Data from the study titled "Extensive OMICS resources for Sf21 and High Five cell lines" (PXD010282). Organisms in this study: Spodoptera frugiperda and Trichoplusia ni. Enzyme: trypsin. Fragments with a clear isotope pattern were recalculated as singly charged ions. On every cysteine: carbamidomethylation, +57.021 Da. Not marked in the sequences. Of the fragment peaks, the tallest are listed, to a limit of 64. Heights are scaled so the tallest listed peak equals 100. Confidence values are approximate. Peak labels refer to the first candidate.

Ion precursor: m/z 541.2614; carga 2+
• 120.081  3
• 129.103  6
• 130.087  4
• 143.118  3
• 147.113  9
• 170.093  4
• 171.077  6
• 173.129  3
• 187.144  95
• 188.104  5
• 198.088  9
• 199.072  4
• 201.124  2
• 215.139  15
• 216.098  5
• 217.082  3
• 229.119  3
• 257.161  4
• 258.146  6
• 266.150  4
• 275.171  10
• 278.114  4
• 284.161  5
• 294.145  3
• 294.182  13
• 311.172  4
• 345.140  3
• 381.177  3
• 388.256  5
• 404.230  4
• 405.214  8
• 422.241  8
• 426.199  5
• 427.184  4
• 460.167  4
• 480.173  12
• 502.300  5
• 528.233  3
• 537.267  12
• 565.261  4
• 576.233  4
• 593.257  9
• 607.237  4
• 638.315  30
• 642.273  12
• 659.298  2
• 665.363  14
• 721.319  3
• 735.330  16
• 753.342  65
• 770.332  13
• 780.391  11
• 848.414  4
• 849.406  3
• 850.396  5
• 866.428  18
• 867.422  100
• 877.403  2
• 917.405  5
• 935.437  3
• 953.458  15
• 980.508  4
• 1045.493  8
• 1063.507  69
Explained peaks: y1 +K 147.113, y2 +F 294.182, y3 +Q 422.241, y4 +D 537.267, y5 +T 638.315, y6 +D 753.342, y7 +I 866.428, y8 +S 953.458, b2 +QS 216.098, y1-H2O 129.103, y1-NH3 130.087, y3-H2O 404.230, y3-NH3 405.214, y6-H2O 735.330, y7-H2O 848.414, y7-NH3 849.406, b2-H2O 198.088, b2-NH3 199.072, b3-H2O 311.172, b4-H2O 426.199, b4-NH3 427.184, b5-NH3 528.233, b6-H2O 642.273, b7-H2O 770.332, b8-H2O 917.405, a2 188.104, internal TDQ 345.140, internal DTDQ 460.167, F immonium 120.081
Proposed peptides: {"QSIDTDQFK": 0.99}
Theoretical neutral mass: 1080.5088 Da
Error: -0.5 ppm
Explained intensity: 40%
Cleavages seen: 8 of 8
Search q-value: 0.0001
From protein: Leukotriene A-4 hydrolase isoform X1 (LOC113504874, A0A7E5WQX7)
Protein positions: 460-468
Species: Trichoplusia ni
Measured neutral mass: 1080.508 Da
Order not shown by the fragments: none